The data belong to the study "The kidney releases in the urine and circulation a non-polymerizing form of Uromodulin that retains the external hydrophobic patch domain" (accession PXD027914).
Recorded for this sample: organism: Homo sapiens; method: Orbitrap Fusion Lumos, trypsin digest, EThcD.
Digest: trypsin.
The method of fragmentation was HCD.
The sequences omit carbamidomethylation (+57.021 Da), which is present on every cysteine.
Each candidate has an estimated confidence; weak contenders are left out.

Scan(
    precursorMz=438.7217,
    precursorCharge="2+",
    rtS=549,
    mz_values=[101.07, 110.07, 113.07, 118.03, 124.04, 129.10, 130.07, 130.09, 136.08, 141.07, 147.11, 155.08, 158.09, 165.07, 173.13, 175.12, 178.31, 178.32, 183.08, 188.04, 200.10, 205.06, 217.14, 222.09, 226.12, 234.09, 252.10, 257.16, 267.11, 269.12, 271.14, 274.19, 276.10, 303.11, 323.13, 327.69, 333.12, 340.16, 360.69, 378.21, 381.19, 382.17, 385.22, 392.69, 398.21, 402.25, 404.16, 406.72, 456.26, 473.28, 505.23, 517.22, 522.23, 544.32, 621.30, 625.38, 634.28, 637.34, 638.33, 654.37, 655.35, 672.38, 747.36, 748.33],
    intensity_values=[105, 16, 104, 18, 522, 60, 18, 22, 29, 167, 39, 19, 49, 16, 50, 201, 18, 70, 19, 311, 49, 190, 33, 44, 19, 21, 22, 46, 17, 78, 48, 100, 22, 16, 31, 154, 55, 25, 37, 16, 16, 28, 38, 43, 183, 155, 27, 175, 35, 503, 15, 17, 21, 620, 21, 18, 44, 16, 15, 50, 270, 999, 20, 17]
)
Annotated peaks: 175.12 is y1 +R, 274.19 is y2 +V, 402.25 is y3 +Q, 473.28 is y4 +A, 544.32 is y5 +A, 672.38 is y6 +Q, 205.06 is b2 +GM(+15.99), 333.12 is b3 +Q, 404.16 is b4 +A, 158.09 is y1-NH3, 257.16 is y2-NH3, 385.22 is y3-NH3, 456.26 is y4-NH3, 655.35 is y6-NH3, 141.07 is b2-CH4SO, 269.12 is b3-CH4SO, 340.16 is b4-CH4SO, 638.33 is b7-CH4SO, 406.72 is p-CH4SO^2, 200.10 is int. QA, 271.14 is int. QAA, 276.10 is int. M(+15.99)Q, 101.07 is Q immonium
Peptide matches:
- GM(+15.99)QAAQVR 0.99
Calculated mass: 875.4283 Da; Precursor mass error: +0.6 ppm; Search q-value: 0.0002